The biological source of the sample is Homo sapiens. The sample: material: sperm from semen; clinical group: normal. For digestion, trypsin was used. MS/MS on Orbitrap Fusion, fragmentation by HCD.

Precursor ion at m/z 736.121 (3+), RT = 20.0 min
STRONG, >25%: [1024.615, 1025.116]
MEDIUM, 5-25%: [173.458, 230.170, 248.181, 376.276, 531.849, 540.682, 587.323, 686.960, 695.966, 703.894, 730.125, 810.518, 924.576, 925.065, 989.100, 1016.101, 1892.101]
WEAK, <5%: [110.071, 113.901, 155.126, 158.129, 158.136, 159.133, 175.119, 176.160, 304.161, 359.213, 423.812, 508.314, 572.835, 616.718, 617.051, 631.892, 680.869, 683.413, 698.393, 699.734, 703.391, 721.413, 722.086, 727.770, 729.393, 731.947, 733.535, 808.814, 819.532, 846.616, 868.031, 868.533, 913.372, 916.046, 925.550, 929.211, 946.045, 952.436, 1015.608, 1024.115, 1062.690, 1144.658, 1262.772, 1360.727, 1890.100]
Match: (+229.16)-ELDK(+229.16)AESEIK(+229.16)K(+229.16)
Confidence: very high, 99%
PTMs: a TMT 6/10/11-plex tag on the N-terminus, a TMT 6/10/11-plex tag on K4, a TMT 6/10/11-plex tag on K10 and a TMT 6/10/11-plex tag on K11 | Chemical formula: C87[13C]16H176N18[15N]4O29 | Calculated monoisotopic mass: 2205.3392 Da | Bonds covered: 9 of 10 | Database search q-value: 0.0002 | Organism: Homo sapiens | Order taken from the database: S7-E8
Peak annotations: tag ion at 230.170; b1 at 359.213; y1 at 376.276; y3^2 at 423.812; b5^2 at 508.314; y5^2 at 531.849; y8^3 at 540.682; b6^2 at 572.835; b3 at 587.323; y10^3 at 616.718; y10^3 isotope at 617.051; y7^2 at 631.892; b8^2 at 680.869; prec-H2O^3 at 730.125; y2 at 733.535; y8^2 at 810.518; y3 at 846.616; y9^2 at 868.031; y9^2 isotope at 868.533; b10^2 at 916.046; y10^2 at 924.576; b5 at 1015.608; y5 at 1062.690; b6 at 1144.658; y7 at 1262.772; b8 at 1360.727